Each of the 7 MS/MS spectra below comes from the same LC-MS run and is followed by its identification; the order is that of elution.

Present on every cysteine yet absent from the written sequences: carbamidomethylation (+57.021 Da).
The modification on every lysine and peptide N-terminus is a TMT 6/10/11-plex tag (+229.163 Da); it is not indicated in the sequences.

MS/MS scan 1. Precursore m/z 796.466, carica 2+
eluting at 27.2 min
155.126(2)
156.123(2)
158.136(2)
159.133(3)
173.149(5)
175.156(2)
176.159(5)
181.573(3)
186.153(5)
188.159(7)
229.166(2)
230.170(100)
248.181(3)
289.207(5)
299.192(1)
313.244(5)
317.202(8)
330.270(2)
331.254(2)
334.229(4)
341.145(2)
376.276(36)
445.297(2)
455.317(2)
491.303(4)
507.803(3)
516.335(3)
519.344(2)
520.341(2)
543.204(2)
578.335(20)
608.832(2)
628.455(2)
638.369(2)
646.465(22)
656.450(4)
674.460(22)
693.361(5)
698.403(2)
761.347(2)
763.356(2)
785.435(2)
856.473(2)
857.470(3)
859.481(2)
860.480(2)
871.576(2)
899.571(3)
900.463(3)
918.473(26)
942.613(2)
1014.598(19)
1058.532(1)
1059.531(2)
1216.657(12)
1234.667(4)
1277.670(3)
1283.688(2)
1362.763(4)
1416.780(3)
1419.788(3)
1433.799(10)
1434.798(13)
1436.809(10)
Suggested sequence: SKPQDSDK
Est. probability: 99%
Molecular formula: C60[13C]12H121N14[15N]3O22 | Calculated mass: 1590.9186 Da | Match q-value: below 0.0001 | Protein's organism: Mus musculus | Measured neutral mass: 1590.917 Da
Assignments:
155.126(2) = unassigned
156.123(2) = unassigned
158.136(2) = unassigned
159.133(3) = unassigned
173.149(5) = unassigned
175.156(2) = unassigned
176.159(5) = unassigned
181.573(3) = unassigned
186.153(5) = unassigned
188.159(7) = unassigned
229.166(2) = unassigned
230.170(100) = whole tag
248.181(3) = unassigned
289.207(5) = a_1
299.192(1) = unassigned
313.244(5) = unassigned
317.202(8) = b_1
330.270(2) = unassigned
331.254(2) = unassigned
334.229(4) = unassigned
341.145(2) = internal-PQD
376.276(36) = y_1
445.297(2) = unassigned
455.317(2) = internal-KP
491.303(4) = y_2
507.803(3) = b_5 2+
516.335(3) = unassigned
519.344(2) = unassigned
520.341(2) = unassigned
543.204(2) = internal-PQDSD
578.335(20) = y_3
608.832(2) = b_7 2+
628.455(2) = unassigned
638.369(2) = y_7 2+
646.465(22) = a_2
656.450(4) = b_2-H2O
674.460(22) = b_2
693.361(5) = y_4
698.403(2) = internal-KPQD
761.347(2) = unassigned
763.356(2) = unassigned
785.435(2) = unassigned
856.473(2) = unassigned
857.470(3) = unassigned
859.481(2) = unassigned
860.480(2) = unassigned
871.576(2) = a_4
899.571(3) = b_4
900.463(3) = y_6-H2O
918.473(26) = y_6
942.613(2) = unassigned
1014.598(19) = b_5
1058.532(1) = unassigned
1059.531(2) = unassigned
1216.657(12) = b_7
1234.667(4) = unassigned
1277.670(3) = unassigned
1283.688(2) = unassigned
1362.763(4) = unassigned
1416.780(3) = unassigned
1419.788(3) = unassigned
1433.799(10) = unassigned
1434.798(13) = unassigned
1436.809(10) = unassigned

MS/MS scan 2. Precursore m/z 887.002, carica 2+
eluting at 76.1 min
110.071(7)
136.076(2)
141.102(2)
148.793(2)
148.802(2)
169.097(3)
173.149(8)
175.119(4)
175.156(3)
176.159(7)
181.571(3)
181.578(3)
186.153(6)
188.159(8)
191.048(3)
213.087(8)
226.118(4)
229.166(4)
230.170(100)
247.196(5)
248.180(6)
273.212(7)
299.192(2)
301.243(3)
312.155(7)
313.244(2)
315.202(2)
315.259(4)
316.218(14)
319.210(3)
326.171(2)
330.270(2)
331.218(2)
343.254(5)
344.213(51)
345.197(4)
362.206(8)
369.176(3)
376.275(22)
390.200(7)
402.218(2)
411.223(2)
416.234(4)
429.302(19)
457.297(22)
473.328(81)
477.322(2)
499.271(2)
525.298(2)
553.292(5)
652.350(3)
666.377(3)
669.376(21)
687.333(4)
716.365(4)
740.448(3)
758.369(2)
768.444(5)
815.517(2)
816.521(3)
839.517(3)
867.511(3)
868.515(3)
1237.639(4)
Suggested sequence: CPAEAVTPAGLTK
Est. probability: 90%
Molecular formula: C72[13C]8H135N17[15N]2O23S | Calculated mass: 1771.9908 Da | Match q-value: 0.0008 | Protein's organism: Mus musculus | Measured neutral mass: 1771.989 Da
Assignments:
110.071(7) = unassigned
136.076(2) = unassigned
141.102(2) = unassigned
148.793(2) = unassigned
148.802(2) = unassigned
169.097(3) = unassigned
173.149(8) = unassigned
175.119(4) = unassigned
175.156(3) = unassigned
176.159(7) = unassigned
181.571(3) = unassigned
181.578(3) = unassigned
186.153(6) = unassigned
188.159(8) = unassigned
191.048(3) = unassigned
213.087(8) = unassigned
226.118(4) = unassigned
229.166(4) = unassigned
230.170(100) = whole tag
247.196(5) = unassigned
248.180(6) = unassigned
273.212(7) = unassigned
299.192(2) = unassigned
301.243(3) = unassigned
312.155(7) = unassigned
313.244(2) = unassigned
315.202(2) = unassigned
315.259(4) = unassigned
316.218(14) = unassigned
319.210(3) = unassigned
326.171(2) = unassigned
330.270(2) = unassigned
331.218(2) = unassigned
343.254(5) = unassigned
344.213(51) = unassigned
345.197(4) = unassigned
362.206(8) = a_1
369.176(3) = unassigned
376.275(22) = y_1
390.200(7) = b_1
402.218(2) = unassigned
411.223(2) = unassigned
416.234(4) = unassigned
429.302(19) = unassigned
457.297(22) = unassigned
473.328(81) = unassigned
477.322(2) = y_2
499.271(2) = unassigned
525.298(2) = unassigned
553.292(5) = unassigned
652.350(3) = unassigned
666.377(3) = unassigned
669.376(21) = unassigned
687.333(4) = b_4
716.365(4) = unassigned
740.448(3) = unassigned
758.369(2) = b_5
768.444(5) = unassigned
815.517(2) = y_6
816.521(3) = unassigned
839.517(3) = unassigned
867.511(3) = unassigned
868.515(3) = unassigned
1237.639(4) = unassigned

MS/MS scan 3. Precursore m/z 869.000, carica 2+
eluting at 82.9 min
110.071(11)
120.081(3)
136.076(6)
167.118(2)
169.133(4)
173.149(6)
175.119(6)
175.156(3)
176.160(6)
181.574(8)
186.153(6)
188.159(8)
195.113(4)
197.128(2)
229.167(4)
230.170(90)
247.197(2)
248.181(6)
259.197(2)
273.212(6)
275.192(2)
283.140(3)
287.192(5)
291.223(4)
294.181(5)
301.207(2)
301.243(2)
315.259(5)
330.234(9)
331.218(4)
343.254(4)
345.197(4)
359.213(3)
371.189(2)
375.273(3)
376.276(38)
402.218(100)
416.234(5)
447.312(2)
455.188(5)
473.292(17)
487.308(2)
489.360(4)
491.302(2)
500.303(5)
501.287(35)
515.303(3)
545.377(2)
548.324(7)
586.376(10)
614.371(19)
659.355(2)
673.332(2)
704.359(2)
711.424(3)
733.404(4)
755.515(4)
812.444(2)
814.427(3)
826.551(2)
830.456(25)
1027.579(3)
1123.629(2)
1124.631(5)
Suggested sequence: GDVLPPVPGQGDK
Est. probability: 99%
Molecular formula: C72[13C]8H131N17[15N]2O23 | Calculated mass: 1735.9874 Da | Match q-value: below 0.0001 | Protein's organism: Mus musculus | Measured neutral mass: 1735.985 Da
Assignments:
110.071(11) = unassigned
120.081(3) = unassigned
136.076(6) = unassigned
167.118(2) = internal-PP-CO
169.133(4) = internal-PV-CO
173.149(6) = unassigned
175.119(6) = unassigned
175.156(3) = unassigned
176.160(6) = unassigned
181.574(8) = unassigned
186.153(6) = unassigned
188.159(8) = unassigned
195.113(4) = internal-PP
197.128(2) = internal-PV
229.167(4) = unassigned
230.170(90) = whole tag
247.197(2) = unassigned
248.181(6) = unassigned
259.197(2) = a_1
273.212(6) = unassigned
275.192(2) = unassigned
283.140(3) = internal-PGQ
287.192(5) = b_1
291.223(4) = unassigned
294.181(5) = internal-PPV
301.207(2) = unassigned
301.243(2) = unassigned
315.259(5) = unassigned
330.234(9) = unassigned
331.218(4) = unassigned
343.254(4) = unassigned
345.197(4) = unassigned
359.213(3) = unassigned
371.189(2) = unassigned
375.273(3) = unassigned
376.276(38) = y_1
402.218(100) = b_2
416.234(5) = unassigned
447.312(2) = unassigned
455.188(5) = internal-PGQGD
473.292(17) = a_3
487.308(2) = unassigned
489.360(4) = unassigned
491.302(2) = y_2
500.303(5) = unassigned
501.287(35) = b_3
515.303(3) = unassigned
545.377(2) = unassigned
548.324(7) = y_3
586.376(10) = a_4
614.371(19) = b_4
659.355(2) = y_4-NH3
673.332(2) = unassigned
704.359(2) = unassigned
711.424(3) = b_5
733.404(4) = y_5
755.515(4) = unassigned
812.444(2) = y_6-H2O
814.427(3) = unassigned
826.551(2) = unassigned
830.456(25) = y_6
1027.579(3) = unassigned
1123.629(2) = y_9
1124.631(5) = unassigned

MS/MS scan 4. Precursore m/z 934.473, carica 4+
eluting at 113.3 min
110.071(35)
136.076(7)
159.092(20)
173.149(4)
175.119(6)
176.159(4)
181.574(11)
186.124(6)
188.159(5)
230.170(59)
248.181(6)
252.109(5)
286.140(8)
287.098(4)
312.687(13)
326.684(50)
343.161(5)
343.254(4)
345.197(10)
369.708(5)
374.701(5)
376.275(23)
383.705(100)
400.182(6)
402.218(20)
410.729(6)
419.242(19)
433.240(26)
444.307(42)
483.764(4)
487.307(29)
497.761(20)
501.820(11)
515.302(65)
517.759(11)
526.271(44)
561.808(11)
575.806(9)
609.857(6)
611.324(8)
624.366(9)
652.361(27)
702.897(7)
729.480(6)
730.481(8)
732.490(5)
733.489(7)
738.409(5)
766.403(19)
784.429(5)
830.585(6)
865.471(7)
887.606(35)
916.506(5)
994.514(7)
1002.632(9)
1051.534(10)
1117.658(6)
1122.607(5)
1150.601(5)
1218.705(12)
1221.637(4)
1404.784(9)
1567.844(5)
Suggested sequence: DGIHNVEGVAVDWM[Oxidation]GDNLYWTDDGPKK
Est. probability: 99%
Molecular formula: C158[13C]12H255N38[15N]3O51S | Calculated mass: 3733.8655 Da | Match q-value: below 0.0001 | Protein's organism: Mus musculus | Measured neutral mass: 3733.863 Da
Assignments:
110.071(35) = imm(H)
136.076(7) = imm(Y)
159.092(20) = imm(W)
173.149(4) = unassigned
175.119(6) = unassigned
176.159(4) = unassigned
181.574(11) = unassigned
186.124(6) = unassigned
188.159(5) = unassigned
230.170(59) = whole tag
248.181(6) = unassigned
252.109(5) = internal-HN
286.140(8) = internal-VEG
287.098(4) = internal-GDN
312.687(13) = unassigned
326.684(50) = b_4 2+
343.161(5) = internal-NVE
343.254(4) = unassigned
345.197(10) = b_1
369.708(5) = unassigned
374.701(5) = b_5-H2O 2+
376.275(23) = y_1
383.705(100) = b_5 2+
400.182(6) = internal-NVEG
402.218(20) = b_2
410.729(6) = unassigned
419.242(19) = unassigned
433.240(26) = b_6 2+
444.307(42) = y_4 2+
483.764(4) = unassigned
487.307(29) = a_3
497.761(20) = b_7 2+
501.820(11) = y_5 2+
515.302(65) = b_3
517.759(11) = b_8-NH3 2+
526.271(44) = b_8 2+
561.808(11) = unassigned
575.806(9) = b_9 2+
609.857(6) = y_7 2+
611.324(8) = b_10 2+
624.366(9) = a_4
652.361(27) = b_4
702.897(7) = y_8 2+
729.480(6) = unassigned
730.481(8) = unassigned
732.490(5) = unassigned
733.489(7) = unassigned
738.409(5) = a_5
766.403(19) = b_5
784.429(5) = y_9 2+
830.585(6) = y_3
865.471(7) = b_6
887.606(35) = y_4
916.506(5) = unassigned
994.514(7) = b_7
1002.632(9) = y_5
1051.534(10) = b_8
1117.658(6) = y_6
1122.607(5) = a_9
1150.601(5) = b_9
1218.705(12) = y_7
1221.637(4) = b_10
1404.784(9) = y_8
1567.844(5) = y_9

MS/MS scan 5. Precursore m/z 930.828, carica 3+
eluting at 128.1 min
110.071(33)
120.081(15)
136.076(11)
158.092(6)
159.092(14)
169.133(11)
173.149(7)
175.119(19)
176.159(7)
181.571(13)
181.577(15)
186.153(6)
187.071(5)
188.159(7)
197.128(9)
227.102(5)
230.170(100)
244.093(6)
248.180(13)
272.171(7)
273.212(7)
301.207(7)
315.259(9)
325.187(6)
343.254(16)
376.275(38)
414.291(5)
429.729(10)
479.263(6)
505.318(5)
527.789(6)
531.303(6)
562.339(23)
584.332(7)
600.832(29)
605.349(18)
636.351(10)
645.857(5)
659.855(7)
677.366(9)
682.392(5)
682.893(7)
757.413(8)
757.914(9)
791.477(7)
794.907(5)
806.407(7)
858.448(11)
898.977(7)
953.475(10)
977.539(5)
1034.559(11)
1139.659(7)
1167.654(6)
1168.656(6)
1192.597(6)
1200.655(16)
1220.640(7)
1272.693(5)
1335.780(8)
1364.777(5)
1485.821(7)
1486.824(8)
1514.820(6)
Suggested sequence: WERLTVADALEPVQFEDGEK
Est. probability: 90%
Molecular formula: C120[13C]8H198N28[15N]2O39 | Calculated mass: 2789.4642 Da | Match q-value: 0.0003 | Protein's organism: Mus musculus | Measured neutral mass: 2789.462 Da
Assignments:
110.071(33) = unassigned
120.081(15) = imm(F)
136.076(11) = unassigned
158.092(6) = unassigned
159.092(14) = imm(W)
169.133(11) = unassigned
173.149(7) = unassigned
175.119(19) = unassigned
176.159(7) = unassigned
181.571(13) = unassigned
181.577(15) = unassigned
186.153(6) = unassigned
187.071(5) = unassigned
188.159(7) = unassigned
197.128(9) = unassigned
227.102(5) = unassigned
230.170(100) = whole tag
244.093(6) = unassigned
248.180(13) = unassigned
272.171(7) = unassigned
273.212(7) = unassigned
301.207(7) = unassigned
315.259(9) = unassigned
325.187(6) = internal-PVQ
343.254(16) = unassigned
376.275(38) = y_1
414.291(5) = unassigned
429.729(10) = unassigned
479.263(6) = unassigned
505.318(5) = y_2
527.789(6) = unassigned
531.303(6) = unassigned
562.339(23) = y_3
584.332(7) = unassigned
600.832(29) = b_8 2+
605.349(18) = unassigned
636.351(10) = b_9 2+
645.857(5) = unassigned
659.855(7) = unassigned
677.366(9) = y_4
682.392(5) = unassigned
682.893(7) = unassigned
757.413(8) = b_11 2+
757.914(9) = b_11 2+ M+1
791.477(7) = unassigned
794.907(5) = unassigned
806.407(7) = y_5
858.448(11) = unassigned
898.977(7) = unassigned
953.475(10) = y_6
977.539(5) = unassigned
1034.559(11) = unassigned
1139.659(7) = unassigned
1167.654(6) = unassigned
1168.656(6) = unassigned
1192.597(6) = unassigned
1200.655(16) = b_8
1220.640(7) = unassigned
1272.693(5) = unassigned
1335.780(8) = unassigned
1364.777(5) = unassigned
1485.821(7) = unassigned
1486.824(8) = unassigned
1514.820(6) = unassigned

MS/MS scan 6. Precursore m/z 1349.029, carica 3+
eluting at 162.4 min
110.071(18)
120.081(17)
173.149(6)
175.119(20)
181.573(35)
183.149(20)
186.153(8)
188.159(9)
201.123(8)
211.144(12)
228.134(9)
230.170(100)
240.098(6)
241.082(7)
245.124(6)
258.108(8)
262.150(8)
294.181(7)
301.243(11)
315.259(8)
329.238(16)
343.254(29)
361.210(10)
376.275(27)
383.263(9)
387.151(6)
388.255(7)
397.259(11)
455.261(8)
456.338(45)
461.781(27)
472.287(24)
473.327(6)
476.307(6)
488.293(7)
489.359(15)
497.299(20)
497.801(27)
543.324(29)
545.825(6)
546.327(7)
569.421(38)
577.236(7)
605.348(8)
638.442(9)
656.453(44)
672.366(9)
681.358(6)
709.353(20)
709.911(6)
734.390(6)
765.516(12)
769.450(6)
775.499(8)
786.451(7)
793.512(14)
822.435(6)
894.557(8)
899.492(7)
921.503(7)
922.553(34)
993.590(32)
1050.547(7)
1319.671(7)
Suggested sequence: LLISHEAPLTGGFASEISSTVQEECFLNLEAPISR
Est. probability: 90%
Molecular formula: C176[13C]4H287N44[15N]O58S | Calculated mass: 4044.0717 Da | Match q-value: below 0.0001 | Protein's organism: Mus musculus | Measured neutral mass: 4044.065 Da
Assignments:
110.071(18) = imm(H)
120.081(17) = imm(F)
173.149(6) = unassigned
175.119(20) = y_1
181.573(35) = unassigned
183.149(20) = internal-PL-CO
186.153(8) = unassigned
188.159(9) = unassigned
201.123(8) = internal-IS
211.144(12) = internal-PL
228.134(9) = y_4-NH3 2+
230.170(100) = whole tag
240.098(6) = internal-QE-H2O
241.082(7) = unassigned
245.124(6) = y_2-NH3
258.108(8) = internal-QE
262.150(8) = y_2
294.181(7) = unassigned
301.243(11) = unassigned
315.259(8) = a_1
329.238(16) = unassigned
343.254(29) = b_1
361.210(10) = unassigned
376.275(27) = unassigned
383.263(9) = unassigned
387.151(6) = internal-QEE
388.255(7) = b_5-H2O 2+
397.259(11) = b_5 2+
455.261(8) = y_4-NH3
456.338(45) = b_2
461.781(27) = b_6 2+
472.287(24) = y_4
473.327(6) = unassigned
476.307(6) = unassigned
488.293(7) = b_7-H2O 2+
489.359(15) = unassigned
497.299(20) = b_7 2+
497.801(27) = unassigned
543.324(29) = y_5
545.825(6) = b_8 2+
546.327(7) = b_8 2+ M+1
569.421(38) = b_3
577.236(7) = unassigned
605.348(8) = unassigned
638.442(9) = b_4-H2O
656.453(44) = b_4
672.366(9) = y_6
681.358(6) = unassigned
709.353(20) = unassigned
709.911(6) = b_12 2+
734.390(6) = unassigned
765.516(12) = a_5
769.450(6) = unassigned
775.499(8) = b_5-H2O
786.451(7) = unassigned
793.512(14) = b_5
822.435(6) = unassigned
894.557(8) = a_6
899.492(7) = y_8
921.503(7) = unassigned
922.553(34) = b_6
993.590(32) = b_7
1050.547(7) = unassigned
1319.671(7) = y_11

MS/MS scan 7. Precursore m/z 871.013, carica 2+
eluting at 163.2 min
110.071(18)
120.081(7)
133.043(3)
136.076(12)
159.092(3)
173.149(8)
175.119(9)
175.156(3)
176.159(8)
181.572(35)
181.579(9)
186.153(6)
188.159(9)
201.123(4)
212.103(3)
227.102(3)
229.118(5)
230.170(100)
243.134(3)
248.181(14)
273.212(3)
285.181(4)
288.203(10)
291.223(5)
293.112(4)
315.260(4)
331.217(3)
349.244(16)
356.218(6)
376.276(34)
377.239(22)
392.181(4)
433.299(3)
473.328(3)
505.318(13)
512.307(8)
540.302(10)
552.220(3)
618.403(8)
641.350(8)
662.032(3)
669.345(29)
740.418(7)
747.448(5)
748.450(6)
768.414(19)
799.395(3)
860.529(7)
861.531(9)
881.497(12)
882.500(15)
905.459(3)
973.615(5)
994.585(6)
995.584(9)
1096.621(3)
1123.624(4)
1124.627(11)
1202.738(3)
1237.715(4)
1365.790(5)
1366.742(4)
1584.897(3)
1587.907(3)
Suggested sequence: FYEVLLELEK
Est. probability: 99%
Molecular formula: C78[13C]8H135N13[15N]2O22 | Calculated mass: 1740.0115 Da | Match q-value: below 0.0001 | Protein's organism: Mus musculus | Measured neutral mass: 1740.011 Da
Assignments:
110.071(18) = unassigned
120.081(7) = imm(F)
133.043(3) = unassigned
136.076(12) = imm(Y)
159.092(3) = unassigned
173.149(8) = unassigned
175.119(9) = unassigned
175.156(3) = unassigned
176.159(8) = unassigned
181.572(35) = unassigned
181.579(9) = unassigned
186.153(6) = unassigned
188.159(9) = unassigned
201.123(4) = unassigned
212.103(3) = unassigned
227.102(3) = unassigned
229.118(5) = unassigned
230.170(100) = whole tag
243.134(3) = unassigned
248.181(14) = unassigned
273.212(3) = unassigned
285.181(4) = unassigned
288.203(10) = unassigned
291.223(5) = unassigned
293.112(4) = unassigned
315.260(4) = unassigned
331.217(3) = unassigned
349.244(16) = a_1
356.218(6) = internal-LLE
376.276(34) = y_1
377.239(22) = b_1
392.181(4) = internal-YEV
433.299(3) = unassigned
473.328(3) = unassigned
505.318(13) = y_2
512.307(8) = a_2
540.302(10) = b_2
552.220(3) = unassigned
618.403(8) = y_3
641.350(8) = a_3
662.032(3) = unassigned
669.345(29) = b_3
740.418(7) = a_4
747.448(5) = y_4
748.450(6) = unassigned
768.414(19) = b_4
799.395(3) = unassigned
860.529(7) = y_5
861.531(9) = unassigned
881.497(12) = b_5
882.500(15) = unassigned
905.459(3) = unassigned
973.615(5) = y_6
994.585(6) = b_6
995.584(9) = unassigned
1096.621(3) = unassigned
1123.624(4) = b_7
1124.627(11) = unassigned
1202.738(3) = unassigned
1237.715(4) = unassigned
1365.790(5) = unassigned
1366.742(4) = unassigned
1584.897(3) = unassigned
1587.907(3) = unassigned

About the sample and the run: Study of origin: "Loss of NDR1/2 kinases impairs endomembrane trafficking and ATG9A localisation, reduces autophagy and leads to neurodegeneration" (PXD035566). The sample is from Mus musculus. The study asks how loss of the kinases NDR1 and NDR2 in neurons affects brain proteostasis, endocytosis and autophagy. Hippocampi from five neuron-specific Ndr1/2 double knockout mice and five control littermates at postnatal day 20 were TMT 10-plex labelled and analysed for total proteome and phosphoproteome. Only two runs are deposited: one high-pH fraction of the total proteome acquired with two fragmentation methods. Hippocampus lysis, trypsin digestion, TMT 10-plex labelling, pooling, C18 cleanup, sequential TiO2/Fe-NTA phosphoenrichment (flow-through for total proteome), high-pH reversed-phase fractionation; DDA on Orbitrap Eclipse with HCD MS2 or SPS MS3. Sample conditions: strain: C57BL/6J background; material: hippocampus; time: postnatal day 20; extract: total proteome (phospho-enrichment flow-through), high-pH reversed-phase fraction; tmt mix: 5 control and 5 Ndr1/2 double knockout hippocampi; fraction: high-pH fraction 4. The protease used was trypsin. Fragmentation was carried out by HCD, with Orbitrap Eclipse as the instrument.